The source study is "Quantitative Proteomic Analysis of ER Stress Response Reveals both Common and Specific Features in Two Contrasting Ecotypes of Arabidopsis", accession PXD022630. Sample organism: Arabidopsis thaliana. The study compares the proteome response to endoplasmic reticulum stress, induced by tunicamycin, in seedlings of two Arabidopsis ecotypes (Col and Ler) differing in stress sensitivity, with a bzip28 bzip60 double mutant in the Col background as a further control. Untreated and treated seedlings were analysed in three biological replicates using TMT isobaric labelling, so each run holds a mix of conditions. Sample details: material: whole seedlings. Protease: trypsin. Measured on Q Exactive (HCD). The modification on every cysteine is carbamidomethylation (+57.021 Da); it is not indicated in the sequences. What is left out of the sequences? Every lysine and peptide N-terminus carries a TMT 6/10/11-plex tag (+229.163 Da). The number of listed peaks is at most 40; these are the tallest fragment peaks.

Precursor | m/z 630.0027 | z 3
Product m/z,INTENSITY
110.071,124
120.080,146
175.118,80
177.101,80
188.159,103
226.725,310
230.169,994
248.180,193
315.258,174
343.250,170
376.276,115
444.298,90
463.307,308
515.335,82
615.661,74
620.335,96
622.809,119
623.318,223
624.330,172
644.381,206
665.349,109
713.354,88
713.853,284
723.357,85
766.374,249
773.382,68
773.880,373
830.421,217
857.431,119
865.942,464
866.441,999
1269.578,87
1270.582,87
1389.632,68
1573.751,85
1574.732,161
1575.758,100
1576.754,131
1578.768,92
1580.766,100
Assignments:
376.28  y1 +K
463.31  y2 +S
622.81  y10²⁺
773.38  y13²⁺ +TAE
343.25  b1 +I
444.30  b2 +T
515.34  b3 +A
644.38  b4 +E
713.85  y12-H2O²⁺
315.26  a1
624.33  precursor-NH3³⁺
230.17  tag ion
First choice: ITAELQAASSSDSK with a sodium ion in place of a proton (+21.982 Da) (unlocalised) - low
Neutral mass: 1886.986 Da